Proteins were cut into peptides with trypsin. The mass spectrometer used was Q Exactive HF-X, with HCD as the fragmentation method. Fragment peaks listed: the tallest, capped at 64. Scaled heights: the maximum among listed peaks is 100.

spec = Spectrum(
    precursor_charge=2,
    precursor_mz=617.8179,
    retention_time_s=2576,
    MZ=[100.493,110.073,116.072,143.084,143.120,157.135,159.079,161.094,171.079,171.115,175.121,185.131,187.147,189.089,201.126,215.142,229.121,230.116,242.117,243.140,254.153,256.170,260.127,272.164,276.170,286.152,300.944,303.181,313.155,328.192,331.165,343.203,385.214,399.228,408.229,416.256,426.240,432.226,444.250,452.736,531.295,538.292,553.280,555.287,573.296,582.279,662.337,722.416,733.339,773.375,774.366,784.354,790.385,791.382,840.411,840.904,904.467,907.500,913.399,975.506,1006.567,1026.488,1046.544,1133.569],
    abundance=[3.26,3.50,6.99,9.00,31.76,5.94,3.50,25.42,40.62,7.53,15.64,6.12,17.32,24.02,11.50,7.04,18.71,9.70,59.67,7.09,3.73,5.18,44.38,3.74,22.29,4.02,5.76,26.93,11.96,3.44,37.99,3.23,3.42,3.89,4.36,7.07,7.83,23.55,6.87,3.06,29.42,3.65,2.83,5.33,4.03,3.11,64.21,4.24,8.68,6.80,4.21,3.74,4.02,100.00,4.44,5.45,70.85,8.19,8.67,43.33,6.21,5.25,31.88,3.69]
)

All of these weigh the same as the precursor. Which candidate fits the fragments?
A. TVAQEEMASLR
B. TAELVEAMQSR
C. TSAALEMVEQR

C fits best. Ion matches (b and y): 4 for A, 2 for B and 16 for C.

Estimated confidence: 0.99
Peak annotations:
internal AA 143.084
internal AL-CO 157.135
internal SA 159.079
a2 161.094
b2-H2O 171.079
y1 175.121
internal AL 185.131
b2 189.089
internal SAA 230.116
b3-H2O 242.117
internal AAL 256.170
b3 260.127
y2-NH3 286.152
y2 303.181
b4-H2O 313.155
b4 331.165
internal SAAL 343.203
a5 416.256
b5-H2O 426.240
y3 432.226
b5 444.250
y7^2+ 452.736
y4 531.295
b6-H2O 555.287
b6 573.296
y5 662.337
y6-H2O 773.375
y6 791.382
y7 904.467
y8 975.506
y9 1046.544
y10 1133.569
Further peaks fit a co-eluting peptide: VEVGQAIYVEK, charge 2, m/z 617.85; its peaks: b2 229.121, b3 328.192, b4 385.214, y4 538.292, y6 722.416, y8 907.500, y9 1006.567